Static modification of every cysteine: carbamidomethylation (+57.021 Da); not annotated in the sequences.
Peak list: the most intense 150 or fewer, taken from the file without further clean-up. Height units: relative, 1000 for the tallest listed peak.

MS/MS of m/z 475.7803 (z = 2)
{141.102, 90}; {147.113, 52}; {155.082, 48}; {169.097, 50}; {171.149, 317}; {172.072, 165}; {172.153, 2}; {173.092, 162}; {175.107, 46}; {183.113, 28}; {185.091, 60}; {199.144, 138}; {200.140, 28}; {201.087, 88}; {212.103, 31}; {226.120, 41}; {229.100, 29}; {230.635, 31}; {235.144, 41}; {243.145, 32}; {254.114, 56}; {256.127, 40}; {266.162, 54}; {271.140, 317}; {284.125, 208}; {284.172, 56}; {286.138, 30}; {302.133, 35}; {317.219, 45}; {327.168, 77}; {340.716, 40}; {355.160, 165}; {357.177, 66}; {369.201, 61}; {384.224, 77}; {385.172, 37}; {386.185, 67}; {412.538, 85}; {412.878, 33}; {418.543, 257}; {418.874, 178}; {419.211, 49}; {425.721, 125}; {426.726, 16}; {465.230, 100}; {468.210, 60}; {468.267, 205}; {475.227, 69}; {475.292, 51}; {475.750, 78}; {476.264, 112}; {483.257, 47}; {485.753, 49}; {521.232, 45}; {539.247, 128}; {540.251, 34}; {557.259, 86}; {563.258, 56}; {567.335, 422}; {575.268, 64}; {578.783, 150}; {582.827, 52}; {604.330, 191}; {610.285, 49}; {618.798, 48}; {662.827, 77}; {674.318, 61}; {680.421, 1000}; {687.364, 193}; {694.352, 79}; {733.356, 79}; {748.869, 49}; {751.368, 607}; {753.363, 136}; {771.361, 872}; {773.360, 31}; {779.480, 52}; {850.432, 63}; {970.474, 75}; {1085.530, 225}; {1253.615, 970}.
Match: NGVIVVGHR
Reliability: firm, 99%
Close rivals: none
Modifications: none; Chemical formula: C41H71N15O11; Calculated monoisotopic mass: 949.5457 Da; Precursor error: +0.3 ppm
Fragment ions:
172.072	b2
243.145	a3
254.114	b3-NH3
271.140	b3
284.172	y5^2+
340.716	y6^2+
369.201	y3
384.224	b4
468.267	y4
567.335	y5
680.421	y6
779.480	y7

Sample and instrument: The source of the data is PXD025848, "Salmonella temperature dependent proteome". The sample material stems from Salmonella enterica subsp. enterica serovar Typhimurium str. 14028S. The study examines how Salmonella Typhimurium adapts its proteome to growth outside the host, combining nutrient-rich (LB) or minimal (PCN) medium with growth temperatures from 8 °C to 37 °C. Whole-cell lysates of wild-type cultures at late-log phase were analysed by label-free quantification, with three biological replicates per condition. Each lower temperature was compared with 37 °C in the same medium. Experimental condition: strain: 14028s (NCTC 12023); genotype: wild type; material: whole cell lysate; treatment: growth temperature 20 °C; medium: LB medium. Protein cleavage by trypsin. The instrument used was Q Exactive.